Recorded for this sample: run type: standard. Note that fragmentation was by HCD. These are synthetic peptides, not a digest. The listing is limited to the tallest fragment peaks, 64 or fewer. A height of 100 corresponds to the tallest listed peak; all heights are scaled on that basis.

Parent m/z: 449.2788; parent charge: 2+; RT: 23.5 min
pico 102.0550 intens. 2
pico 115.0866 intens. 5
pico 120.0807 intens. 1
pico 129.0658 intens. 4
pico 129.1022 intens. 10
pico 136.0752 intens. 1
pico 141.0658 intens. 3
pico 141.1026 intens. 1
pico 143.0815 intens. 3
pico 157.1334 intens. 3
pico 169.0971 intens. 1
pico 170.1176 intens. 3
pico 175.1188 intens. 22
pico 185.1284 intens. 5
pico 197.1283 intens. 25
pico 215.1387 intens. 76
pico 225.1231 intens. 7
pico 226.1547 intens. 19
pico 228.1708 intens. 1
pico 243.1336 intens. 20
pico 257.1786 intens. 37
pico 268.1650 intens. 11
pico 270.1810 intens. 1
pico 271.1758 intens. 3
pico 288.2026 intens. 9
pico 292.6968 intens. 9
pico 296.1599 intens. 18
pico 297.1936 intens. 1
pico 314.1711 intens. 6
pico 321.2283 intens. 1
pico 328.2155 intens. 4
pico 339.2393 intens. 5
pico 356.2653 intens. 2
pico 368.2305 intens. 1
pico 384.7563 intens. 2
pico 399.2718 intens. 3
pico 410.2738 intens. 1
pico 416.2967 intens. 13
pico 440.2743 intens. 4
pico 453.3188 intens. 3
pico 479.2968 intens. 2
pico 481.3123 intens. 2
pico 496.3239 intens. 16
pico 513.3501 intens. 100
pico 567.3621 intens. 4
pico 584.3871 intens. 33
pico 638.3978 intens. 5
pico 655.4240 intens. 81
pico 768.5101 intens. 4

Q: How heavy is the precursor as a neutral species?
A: Using (m/z − 1.00728) × 2, the mass is 896.543 Da.

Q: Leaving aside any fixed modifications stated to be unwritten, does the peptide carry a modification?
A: No modifications to list.

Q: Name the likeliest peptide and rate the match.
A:
1. ELAAPKIR - almost certain

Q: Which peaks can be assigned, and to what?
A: 102.06: a1+, 115.09: AA-CO internal, 141.10: AP-CO internal, 143.08: AA internal, 157.13: LA-CO internal, 169.10: AP internal, 175.12: y1+, 185.13: LA internal, 215.14: a2+, 225.12: b2-H2O+, 226.15: PK internal, 243.13: b2+, 257.18: y4++, 271.18: y2-NH3+, 288.20: y2+, 292.70: y5++, 296.16: b3-H2O+, 297.19: APK internal, 314.17: b3+, 328.22: y6++, 339.24: PKI internal, 368.23: AAPK internal, 384.76: y7++, 399.27: y3-NH3+, 410.27: APKI internal, 416.30: y3+, 440.27: precursor-H2O++, 496.32: y4-NH3+, 513.35: y4+, 567.36: y5-NH3+, 584.39: y5+, 638.40: y6-NH3+, 655.42: y6+, 768.51: y7+

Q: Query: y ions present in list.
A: y1, y2, y3, y4, y5, y6 and y7.

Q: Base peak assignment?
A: m/z 513.3501 is assigned as y4+, that is, the last 4 residues (PKIR), charge 1+.

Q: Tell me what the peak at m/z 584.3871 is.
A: The ion at m/z 584.3871 is y5+, corresponding to the last 5 residues (APKIR), charge 1+.

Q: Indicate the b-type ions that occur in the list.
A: b2 and b3.